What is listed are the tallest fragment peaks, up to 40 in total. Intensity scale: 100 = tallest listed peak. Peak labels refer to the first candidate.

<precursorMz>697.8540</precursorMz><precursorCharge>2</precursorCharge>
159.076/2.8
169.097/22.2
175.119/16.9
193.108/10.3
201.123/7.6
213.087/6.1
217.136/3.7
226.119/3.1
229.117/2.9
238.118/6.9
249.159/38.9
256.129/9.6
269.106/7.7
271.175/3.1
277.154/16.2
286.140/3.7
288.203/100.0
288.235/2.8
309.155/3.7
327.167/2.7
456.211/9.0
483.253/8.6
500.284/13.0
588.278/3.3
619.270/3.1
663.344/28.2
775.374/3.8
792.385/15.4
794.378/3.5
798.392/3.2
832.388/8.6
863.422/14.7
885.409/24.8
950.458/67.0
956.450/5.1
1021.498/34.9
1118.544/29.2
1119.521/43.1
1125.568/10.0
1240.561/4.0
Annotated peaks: y1 +R (175.119), y2 +L (288.203), y4 +PD (500.284), y5 +Y (663.344), y6 +E (792.385), y7 +A (863.422), y8 +S (950.458), y9 +A (1021.498), y10 +P (1118.544), b2 +IY (277.154), y2-NH3 (271.175), y4-NH3 (483.253), a2 (249.159), int. AS (159.076), int. PA (169.097), int. DL-CO (201.123), int. PD (213.087), int. DL (229.117), int. PAS-H2O (238.118), int. PAS (256.129), int. PASA (327.167), int. PASAE (456.211), int. PASAEY (619.270)
Matches:
#1 IYPASAEYPDLR (likely)
#2 LYPASAEYPDLR (unlikely)
Mass alone cannot separate the I and L versions.
Observed mass: 1393.693 Da

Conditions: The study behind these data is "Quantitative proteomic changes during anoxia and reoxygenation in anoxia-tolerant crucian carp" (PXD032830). Peptides were generated by digestion with trypsin. The peptides were measured on Q Exactive.